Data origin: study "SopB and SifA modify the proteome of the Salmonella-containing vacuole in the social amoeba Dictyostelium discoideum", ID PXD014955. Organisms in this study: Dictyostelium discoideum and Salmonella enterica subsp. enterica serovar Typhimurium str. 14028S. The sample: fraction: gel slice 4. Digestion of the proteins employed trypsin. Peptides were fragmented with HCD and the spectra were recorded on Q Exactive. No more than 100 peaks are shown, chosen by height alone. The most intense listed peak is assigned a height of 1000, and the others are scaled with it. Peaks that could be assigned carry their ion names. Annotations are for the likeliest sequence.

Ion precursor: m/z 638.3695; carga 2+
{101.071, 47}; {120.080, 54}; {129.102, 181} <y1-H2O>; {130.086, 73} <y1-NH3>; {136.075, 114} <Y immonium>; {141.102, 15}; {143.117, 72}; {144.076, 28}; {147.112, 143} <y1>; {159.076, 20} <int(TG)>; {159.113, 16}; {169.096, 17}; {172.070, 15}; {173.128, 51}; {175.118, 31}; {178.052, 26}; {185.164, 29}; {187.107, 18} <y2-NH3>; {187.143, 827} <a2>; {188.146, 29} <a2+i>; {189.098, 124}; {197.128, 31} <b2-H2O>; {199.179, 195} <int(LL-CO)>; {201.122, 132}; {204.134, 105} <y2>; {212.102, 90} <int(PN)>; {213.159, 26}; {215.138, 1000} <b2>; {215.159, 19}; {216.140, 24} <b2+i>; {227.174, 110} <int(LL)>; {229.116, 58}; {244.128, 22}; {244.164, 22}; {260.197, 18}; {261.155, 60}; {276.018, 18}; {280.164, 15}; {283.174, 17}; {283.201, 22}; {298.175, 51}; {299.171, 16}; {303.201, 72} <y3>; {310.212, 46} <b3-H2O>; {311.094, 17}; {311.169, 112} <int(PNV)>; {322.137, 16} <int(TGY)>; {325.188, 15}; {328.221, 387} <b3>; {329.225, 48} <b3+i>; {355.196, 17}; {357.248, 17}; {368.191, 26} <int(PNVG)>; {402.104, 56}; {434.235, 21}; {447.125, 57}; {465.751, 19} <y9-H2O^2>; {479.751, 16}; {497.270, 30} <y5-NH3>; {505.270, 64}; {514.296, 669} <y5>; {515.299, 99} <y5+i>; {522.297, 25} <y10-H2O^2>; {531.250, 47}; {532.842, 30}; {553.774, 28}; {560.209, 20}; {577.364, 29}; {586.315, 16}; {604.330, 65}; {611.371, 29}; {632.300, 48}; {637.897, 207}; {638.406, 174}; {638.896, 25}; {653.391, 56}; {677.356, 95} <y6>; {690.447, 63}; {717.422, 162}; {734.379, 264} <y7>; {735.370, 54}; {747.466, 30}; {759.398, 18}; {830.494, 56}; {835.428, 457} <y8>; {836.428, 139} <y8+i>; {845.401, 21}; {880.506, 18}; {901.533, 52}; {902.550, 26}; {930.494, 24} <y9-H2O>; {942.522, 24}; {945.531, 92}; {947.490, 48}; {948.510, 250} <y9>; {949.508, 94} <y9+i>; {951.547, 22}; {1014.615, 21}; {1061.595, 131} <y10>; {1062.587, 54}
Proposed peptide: TLLLTGYPNVGK (0.99)
Modifications: none; Formula: C59H98N14O17; Bonds covered: 9 of 11; Residues the ladder does not order: T1-L2, P8-N9